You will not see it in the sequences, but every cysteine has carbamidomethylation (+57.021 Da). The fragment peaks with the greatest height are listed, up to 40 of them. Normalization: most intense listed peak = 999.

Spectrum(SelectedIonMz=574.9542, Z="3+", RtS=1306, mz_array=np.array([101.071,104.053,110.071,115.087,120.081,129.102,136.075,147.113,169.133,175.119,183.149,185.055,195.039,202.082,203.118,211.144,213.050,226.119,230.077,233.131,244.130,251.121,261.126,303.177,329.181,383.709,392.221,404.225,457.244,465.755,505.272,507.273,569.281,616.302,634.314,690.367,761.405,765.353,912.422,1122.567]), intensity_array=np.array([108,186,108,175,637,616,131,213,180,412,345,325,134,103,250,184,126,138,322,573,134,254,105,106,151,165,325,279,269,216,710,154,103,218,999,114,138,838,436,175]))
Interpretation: DNDKKPIFMETTQR
Est. probability: 0.99
Modifications: none | Chemical formula: C73H119N21O25S | Share of listed intensity explained: 58% | Cleavages seen: 9 of 13 | Protein match: Heavy metal-binding protein HIP isoform X1 (LOC123743801, A0ABM3F4X4) | Precursor neutral mass: 1721.841 Da | Stretches of unproven order: D1-N2, D3-K5, P6-I7
Fragment ions:
101.071 → imm Q
104.053 → imm M
120.081 → imm F
175.119 → y(1)+
183.149 → PI-CO internal
202.082 → a(2)+
211.144 → PI internal
213.050 → b(2)-NH3+
230.077 → b(2)+
244.130 → DK internal
303.177 → y(2)+
404.225 → y(3)+
505.272 → y(4)+
569.281 → prec-NH3+++
616.302 → y(5)-H2O+
634.314 → y(5)+
765.353 → y(6)+
912.422 → y(7)+
1122.567 → y(9)+

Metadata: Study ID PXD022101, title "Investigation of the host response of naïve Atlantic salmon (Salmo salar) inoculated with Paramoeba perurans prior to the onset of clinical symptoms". Source species: Salmo salar. Sample details: material: blood serum. The digesting enzyme was trypsin. Instrument used: Q Exactive. Fragmentation used: HCD.